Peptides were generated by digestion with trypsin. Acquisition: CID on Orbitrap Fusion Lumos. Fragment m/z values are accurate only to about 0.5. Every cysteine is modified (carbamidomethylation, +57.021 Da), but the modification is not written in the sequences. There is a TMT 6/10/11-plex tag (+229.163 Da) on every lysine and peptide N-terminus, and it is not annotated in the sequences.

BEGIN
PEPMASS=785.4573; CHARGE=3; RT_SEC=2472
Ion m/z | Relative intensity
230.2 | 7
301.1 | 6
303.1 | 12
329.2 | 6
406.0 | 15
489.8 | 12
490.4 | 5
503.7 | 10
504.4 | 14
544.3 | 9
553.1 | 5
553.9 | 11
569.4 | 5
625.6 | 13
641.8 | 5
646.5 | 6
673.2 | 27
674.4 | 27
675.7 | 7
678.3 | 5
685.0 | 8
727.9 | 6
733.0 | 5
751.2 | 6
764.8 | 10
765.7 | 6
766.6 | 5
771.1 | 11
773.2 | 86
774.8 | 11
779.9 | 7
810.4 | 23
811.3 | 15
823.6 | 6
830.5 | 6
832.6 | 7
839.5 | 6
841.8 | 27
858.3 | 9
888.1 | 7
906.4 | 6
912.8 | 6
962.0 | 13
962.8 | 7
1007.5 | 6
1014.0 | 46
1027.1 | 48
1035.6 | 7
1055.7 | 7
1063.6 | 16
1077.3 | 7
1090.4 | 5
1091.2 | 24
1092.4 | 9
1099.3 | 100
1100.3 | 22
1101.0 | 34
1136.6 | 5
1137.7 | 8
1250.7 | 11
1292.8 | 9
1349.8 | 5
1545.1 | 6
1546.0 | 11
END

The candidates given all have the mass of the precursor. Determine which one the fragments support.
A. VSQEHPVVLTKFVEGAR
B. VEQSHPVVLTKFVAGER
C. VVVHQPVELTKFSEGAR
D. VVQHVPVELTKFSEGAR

Final answer: A, VSQEHPVVLTKFVEGAR. Per candidate, the matched b and y ions number 21 for A, 18 for B, 6 for C and 6 for D.

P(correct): 0.99
Ions assigned:
301.1: a1
303.1: y3
329.2: b1
406.0: b5^2
503.7: b7^2
544.3: b3
625.6: y9^2
673.2: b4
678.3: y6
685.0: b14^3
773.2: y12^2
810.4: b5
811.3: b5+i
832.6: y13-H2O^2
841.8: y13^2
912.8: b12^2
962.0: b13^2
1014.0: y16^2
1035.6: y7
1136.6: y8
1545.1: y12